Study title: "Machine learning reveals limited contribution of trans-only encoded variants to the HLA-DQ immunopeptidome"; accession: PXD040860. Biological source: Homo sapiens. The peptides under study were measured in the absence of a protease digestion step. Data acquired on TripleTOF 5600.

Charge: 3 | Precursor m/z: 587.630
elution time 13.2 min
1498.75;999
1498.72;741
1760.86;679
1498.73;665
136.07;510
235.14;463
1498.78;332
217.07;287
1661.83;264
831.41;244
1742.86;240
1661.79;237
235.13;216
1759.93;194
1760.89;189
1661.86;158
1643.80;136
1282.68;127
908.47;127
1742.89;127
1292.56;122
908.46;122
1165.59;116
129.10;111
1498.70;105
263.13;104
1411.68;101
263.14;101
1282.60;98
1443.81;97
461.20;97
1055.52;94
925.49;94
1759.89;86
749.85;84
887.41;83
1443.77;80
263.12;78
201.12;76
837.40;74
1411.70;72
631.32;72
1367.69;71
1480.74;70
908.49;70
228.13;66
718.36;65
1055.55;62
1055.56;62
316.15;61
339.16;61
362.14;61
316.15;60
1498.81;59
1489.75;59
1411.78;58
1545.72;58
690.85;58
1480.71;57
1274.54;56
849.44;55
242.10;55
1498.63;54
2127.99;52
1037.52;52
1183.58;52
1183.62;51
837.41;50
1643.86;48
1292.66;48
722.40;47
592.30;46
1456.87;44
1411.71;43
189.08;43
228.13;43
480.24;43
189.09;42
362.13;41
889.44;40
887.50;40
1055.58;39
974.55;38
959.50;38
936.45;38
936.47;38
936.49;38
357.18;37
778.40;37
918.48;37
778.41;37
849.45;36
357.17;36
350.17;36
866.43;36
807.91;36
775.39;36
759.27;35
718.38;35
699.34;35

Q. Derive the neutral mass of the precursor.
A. A neutral mass of 1759.868 Da follows from (m/z − 1.00728) × 3.

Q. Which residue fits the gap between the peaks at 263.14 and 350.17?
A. Spacing 87.03 -> serine (S), residue mass 87.03.

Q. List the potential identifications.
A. VYSEVQFADKMGKAST (99%)

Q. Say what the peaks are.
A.
  1498.72 y(14)
  1760.86 parent
  235.14 a(2)
  831.41 y(15)++
  1661.79 y(15)
  1643.80 y(15)-H2O
  1282.68 y(12)
  908.46 y(9)
  1165.59 y(11)-H2O
  1411.68 y(13)
  263.14 b(2)
  461.20 b(4)-H2O
  1055.52 y(10)
  749.85 y(14)++
  316.15 int(SEV)
  339.16 int(EVQ-H2O)
  1480.71 y(14)-H2O
  1037.52 y(10)-H2O
  1183.58 y(11)
  837.41 y(8)
  722.40 y(7)
  592.30 y(11)++
  189.09 y(2)-H2O
  357.18 int(EVQ)
  350.17 b(3)

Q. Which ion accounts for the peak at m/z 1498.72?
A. Ion y(14) is the peak at m/z 1498.72: the last 14 residues (SEVQFADKMGKAST), charge 1+.

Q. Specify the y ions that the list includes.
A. y7, y8, y9, y10, y11, y12, y13, y14 and y15.

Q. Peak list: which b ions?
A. b2 and b3.